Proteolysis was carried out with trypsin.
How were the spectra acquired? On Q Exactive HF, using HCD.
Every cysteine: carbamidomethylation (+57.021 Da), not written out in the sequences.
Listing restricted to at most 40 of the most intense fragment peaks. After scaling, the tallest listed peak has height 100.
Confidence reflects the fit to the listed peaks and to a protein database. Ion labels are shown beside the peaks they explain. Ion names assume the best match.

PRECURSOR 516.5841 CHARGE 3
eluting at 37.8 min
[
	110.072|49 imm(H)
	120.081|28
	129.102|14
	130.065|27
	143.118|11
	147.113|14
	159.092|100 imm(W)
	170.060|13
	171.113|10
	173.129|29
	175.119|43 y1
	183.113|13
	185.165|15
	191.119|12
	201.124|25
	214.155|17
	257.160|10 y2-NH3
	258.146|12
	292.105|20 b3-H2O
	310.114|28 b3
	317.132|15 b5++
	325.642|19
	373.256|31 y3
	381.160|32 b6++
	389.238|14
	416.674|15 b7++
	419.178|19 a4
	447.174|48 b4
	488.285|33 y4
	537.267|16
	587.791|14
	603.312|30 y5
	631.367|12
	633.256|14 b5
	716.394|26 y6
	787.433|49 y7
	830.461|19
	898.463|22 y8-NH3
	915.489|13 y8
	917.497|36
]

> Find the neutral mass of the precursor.
The calculation (m/z − 1.00728) × 3 returns 1546.730 Da.

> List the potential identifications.
  HGDHWQALDDVVR - confident

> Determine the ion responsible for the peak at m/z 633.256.
mz=633.256; ion=b5; description=the first 5 residues (HGDHW), charge 1+

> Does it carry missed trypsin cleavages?
No missed cleavages.

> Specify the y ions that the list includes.
y1, y3, y4, y5, y6, y7 and y8.